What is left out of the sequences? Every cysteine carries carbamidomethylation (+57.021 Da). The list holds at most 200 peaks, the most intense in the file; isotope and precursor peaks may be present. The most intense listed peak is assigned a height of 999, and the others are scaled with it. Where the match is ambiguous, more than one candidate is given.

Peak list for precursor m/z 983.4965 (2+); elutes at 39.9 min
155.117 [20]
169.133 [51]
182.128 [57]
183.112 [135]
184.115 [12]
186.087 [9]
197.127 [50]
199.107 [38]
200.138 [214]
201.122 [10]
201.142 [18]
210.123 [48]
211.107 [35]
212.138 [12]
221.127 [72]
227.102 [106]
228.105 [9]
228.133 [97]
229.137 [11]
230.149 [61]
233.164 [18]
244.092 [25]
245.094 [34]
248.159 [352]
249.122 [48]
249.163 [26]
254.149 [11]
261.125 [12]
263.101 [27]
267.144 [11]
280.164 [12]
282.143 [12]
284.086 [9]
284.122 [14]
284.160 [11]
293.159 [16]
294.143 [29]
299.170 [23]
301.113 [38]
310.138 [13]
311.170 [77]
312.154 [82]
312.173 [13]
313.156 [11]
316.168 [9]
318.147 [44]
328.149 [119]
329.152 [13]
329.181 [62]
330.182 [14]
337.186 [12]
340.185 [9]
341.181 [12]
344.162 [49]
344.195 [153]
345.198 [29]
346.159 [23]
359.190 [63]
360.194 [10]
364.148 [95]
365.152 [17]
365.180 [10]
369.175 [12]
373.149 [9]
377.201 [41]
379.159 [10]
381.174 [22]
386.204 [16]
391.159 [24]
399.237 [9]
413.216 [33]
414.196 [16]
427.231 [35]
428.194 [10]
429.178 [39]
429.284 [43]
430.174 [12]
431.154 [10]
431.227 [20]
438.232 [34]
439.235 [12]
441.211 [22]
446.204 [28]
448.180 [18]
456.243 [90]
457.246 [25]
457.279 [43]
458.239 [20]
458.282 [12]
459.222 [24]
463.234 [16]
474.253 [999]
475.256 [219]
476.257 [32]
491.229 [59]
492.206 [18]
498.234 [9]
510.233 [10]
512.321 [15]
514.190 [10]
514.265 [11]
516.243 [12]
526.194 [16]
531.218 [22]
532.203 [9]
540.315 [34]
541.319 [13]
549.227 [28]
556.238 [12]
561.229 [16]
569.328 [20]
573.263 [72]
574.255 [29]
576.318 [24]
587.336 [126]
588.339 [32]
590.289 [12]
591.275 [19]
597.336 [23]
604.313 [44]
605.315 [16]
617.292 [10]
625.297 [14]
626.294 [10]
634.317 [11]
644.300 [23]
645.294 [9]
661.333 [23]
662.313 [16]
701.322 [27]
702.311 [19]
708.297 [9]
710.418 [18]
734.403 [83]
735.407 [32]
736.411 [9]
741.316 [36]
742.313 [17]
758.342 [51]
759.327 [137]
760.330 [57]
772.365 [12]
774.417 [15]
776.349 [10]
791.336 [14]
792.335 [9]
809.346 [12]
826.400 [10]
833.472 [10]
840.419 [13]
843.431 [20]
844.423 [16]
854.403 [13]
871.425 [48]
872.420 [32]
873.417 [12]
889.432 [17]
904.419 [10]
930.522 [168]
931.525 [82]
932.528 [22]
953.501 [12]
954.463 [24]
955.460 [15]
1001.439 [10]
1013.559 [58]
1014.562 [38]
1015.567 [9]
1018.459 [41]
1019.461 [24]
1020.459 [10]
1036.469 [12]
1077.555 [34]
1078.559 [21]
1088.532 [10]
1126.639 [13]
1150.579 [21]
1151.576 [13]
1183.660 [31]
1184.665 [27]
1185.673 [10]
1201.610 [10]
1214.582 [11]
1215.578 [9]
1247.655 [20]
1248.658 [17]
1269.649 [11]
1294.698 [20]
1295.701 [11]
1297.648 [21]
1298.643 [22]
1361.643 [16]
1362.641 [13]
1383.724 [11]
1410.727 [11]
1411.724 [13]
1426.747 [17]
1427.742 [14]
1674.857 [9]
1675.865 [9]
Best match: QVTFDQGIM(ox)PVFIPETK, 99%
Molecular formula: C90H140N20O27S
Bonds covered: 13 of 16
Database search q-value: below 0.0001
Species: Flavobacterium johnsoniae
Measured neutral mass: 1964.978 Da
Fragment matches: y2 = 248.159; y3 = 377.201; y4 = 474.253; y5 = 587.336; y6 = 734.403; y7 = 833.472; y8 = 930.522; y9 = 1077.555; y11 = 1247.655; b2 = 228.133; b3 = 329.181; b5 = 591.275; b7 = 776.349; b8 = 889.432; b9 = 1036.469; y2-H2O = 230.149; y3-H2O = 359.190; y4-H2O = 456.243; y5-H2O = 569.328; y9-CH4SO = 1013.559; y10-CH4SO = 1126.639; y11-CH4SO = 1183.660; y13-CH4SO = 1426.747; y15-CH4SO = 1674.857; b2-H2O = 210.123; b2-NH3 = 211.107; b3-H2O = 311.170; b3-NH3 = 312.154; b4-H2O = 458.239; b4-NH3 = 459.222; b5-H2O = 573.263; b6-H2O = 701.322; b6-NH3 = 702.311; b7-H2O = 758.342; b7-NH3 = 759.327; b8-H2O = 871.425; b9-H2O = 1018.459; b11-H2O = 1214.582; b12-H2O = 1361.643; a2 = 200.138; PV-CO internal = 169.133; VT-H2O internal = 183.112; QG internal = 186.087; PV internal = 197.127; PE-CO internal = 199.107; VT internal = 201.122; TF-CO internal = 221.127; PE internal = 227.102; DQ internal = 244.092; M(ox)P internal = 245.094; TF internal = 249.122; IM(ox) internal = 261.125; FD internal = 263.101; QGI internal = 299.170; DQG internal = 301.113; PET-H2O internal = 310.138; GIM(ox) internal = 318.147; PET internal = 328.149; IPE internal = 340.185; M(ox)PV internal = 344.162; PVF internal = 344.195; TFD internal = 364.148; FDQ internal = 391.159; DQGI internal = 414.196; QGIM(ox) internal = 446.204; FDQG internal = 448.180; IM(ox)PV internal = 457.246; PVFI internal = 457.279; M(ox)PVF internal = 491.229; TFDQ internal = 492.206; VT-H2O internal isotope = 184.115; a2 isotope = 201.142; PE internal isotope = 228.105; b2 isotope = 229.137; y2 isotope = 249.163; b3-H2O isotope = 312.173; b3-NH3 isotope = 313.156; PET internal isotope = 329.152; b3 isotope = 330.182; PVF internal isotope = 345.198; y3-H2O isotope = 360.194; TFD internal isotope = 365.152; PVFI internal isotope = 458.282; y4 isotope = 475.256; y4 2nd isotope = 476.257; y5 isotope = 588.339; y6 isotope = 735.407; y6 2nd isotope = 736.411; b7-NH3 isotope = 760.330; b8-H2O isotope = 872.420; b8-H2O 2nd isotope = 873.417; y8 isotope = 931.525; y8 2nd isotope = 932.528; y9-CH4SO isotope = 1014.562; y9-CH4SO 2nd isotope = 1015.567; b9-H2O isotope = 1019.461; b9-H2O 2nd isotope = 1020.459; y9 isotope = 1078.559; y11-CH4SO isotope = 1184.665; y11-CH4SO 2nd isotope = 1185.673; b11-H2O isotope = 1215.578; y11 isotope = 1248.658; b12-H2O isotope = 1362.641; y13-CH4SO isotope = 1427.742; y15-CH4SO isotope = 1675.865

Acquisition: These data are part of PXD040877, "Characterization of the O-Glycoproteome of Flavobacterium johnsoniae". Organism of origin: Flavobacterium johnsoniae UW101. Experimental condition: strain: UW101; material: soluble fraction; extract: SDS-PAGE gel bands, trypsin digest. Enzymatic digestion was performed using trypsin. Measured on Orbitrap Fusion Lumos.